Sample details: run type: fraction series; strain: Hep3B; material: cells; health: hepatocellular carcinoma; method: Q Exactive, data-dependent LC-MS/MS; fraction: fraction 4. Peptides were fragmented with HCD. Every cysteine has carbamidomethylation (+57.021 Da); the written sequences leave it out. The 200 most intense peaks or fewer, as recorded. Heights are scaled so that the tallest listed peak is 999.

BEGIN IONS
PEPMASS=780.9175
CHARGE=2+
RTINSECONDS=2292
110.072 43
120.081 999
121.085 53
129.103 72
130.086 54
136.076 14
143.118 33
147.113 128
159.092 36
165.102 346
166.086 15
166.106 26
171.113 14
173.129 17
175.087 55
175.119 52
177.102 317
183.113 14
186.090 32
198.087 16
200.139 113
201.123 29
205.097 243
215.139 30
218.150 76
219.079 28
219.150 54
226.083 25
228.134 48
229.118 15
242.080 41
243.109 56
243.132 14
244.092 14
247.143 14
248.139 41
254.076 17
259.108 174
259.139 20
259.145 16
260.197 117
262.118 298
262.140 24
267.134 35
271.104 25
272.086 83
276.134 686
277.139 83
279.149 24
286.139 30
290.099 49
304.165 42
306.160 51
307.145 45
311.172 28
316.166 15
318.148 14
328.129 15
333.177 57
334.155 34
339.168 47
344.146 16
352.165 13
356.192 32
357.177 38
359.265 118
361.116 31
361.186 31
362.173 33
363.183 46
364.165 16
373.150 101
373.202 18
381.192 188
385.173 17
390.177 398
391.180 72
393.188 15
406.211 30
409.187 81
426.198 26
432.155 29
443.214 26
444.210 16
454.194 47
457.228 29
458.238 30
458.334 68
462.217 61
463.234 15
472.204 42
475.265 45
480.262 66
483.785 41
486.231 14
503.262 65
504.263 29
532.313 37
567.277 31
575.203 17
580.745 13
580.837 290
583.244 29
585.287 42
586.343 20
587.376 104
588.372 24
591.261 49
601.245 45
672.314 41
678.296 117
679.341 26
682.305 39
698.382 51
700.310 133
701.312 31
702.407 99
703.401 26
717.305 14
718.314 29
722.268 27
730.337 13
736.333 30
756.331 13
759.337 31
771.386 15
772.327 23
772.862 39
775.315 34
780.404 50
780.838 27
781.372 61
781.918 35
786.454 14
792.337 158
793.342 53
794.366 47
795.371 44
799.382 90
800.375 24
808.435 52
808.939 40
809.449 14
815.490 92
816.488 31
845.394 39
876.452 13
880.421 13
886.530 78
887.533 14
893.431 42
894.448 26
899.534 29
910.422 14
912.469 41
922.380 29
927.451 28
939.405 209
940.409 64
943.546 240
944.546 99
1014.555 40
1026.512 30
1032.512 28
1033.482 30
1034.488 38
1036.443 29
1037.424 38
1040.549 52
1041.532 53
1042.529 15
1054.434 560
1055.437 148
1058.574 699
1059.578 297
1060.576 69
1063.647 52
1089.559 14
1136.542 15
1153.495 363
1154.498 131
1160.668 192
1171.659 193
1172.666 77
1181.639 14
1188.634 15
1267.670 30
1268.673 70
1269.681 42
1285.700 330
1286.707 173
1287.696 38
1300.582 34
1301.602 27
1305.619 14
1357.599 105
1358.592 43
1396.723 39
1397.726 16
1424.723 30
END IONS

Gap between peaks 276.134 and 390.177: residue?
With a residue mass of 114.043, asparagine (N) matches the gap of 114.043.

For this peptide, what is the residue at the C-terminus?
K = lysine.

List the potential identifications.
FQNLN[Deamidated]GALDEVVLK - 0.99

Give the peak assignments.
120.081  imm F
121.085  imm F isotope
129.103  y1-H2O
130.086  y1-NH3
147.113  y1
200.139  internal-NL-CO
201.123  internal-LN[Deamidated]-CO
228.134  internal-NL
229.118  internal-LN[Deamidated]
243.109  internal-QN
244.092  internal-N[Deamidated]GA
248.139  a2
259.108  b2-NH3
260.197  y2
276.134  b2
277.139  b2 isotope
286.139  internal-LN[Deamidated]G
344.146  internal-DEV
356.192  internal-QNL
357.177  internal-LN[Deamidated]GA
359.265  y3
373.150  b3-NH3
390.177  b3
391.180  b3 isotope
443.214  internal-DEVV
457.228  internal-LDEV
458.334  y4
475.265  a4
486.231  b4-NH3
503.262  b4
504.263  b4 isotope
587.376  y5
698.382  y13-H2O++
702.407  y6
815.490  y7
816.488  y7 isotope
886.530  y8
887.533  y8 isotope
943.546  y9
944.546  y9 isotope
1058.574  y10
1059.578  y10 isotope
1060.576  y10 2nd isotope
1171.659  y11
1172.666  y11 isotope
1268.673  y12-NH3
1269.681  y12-NH3 isotope
1285.700  y12
1286.707  y12 isotope
1396.723  b13-H2O
1397.726  b13-H2O isotope

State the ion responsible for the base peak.
The ion imm F accounts for m/z 120.081: the immonium ion of phenylalanine.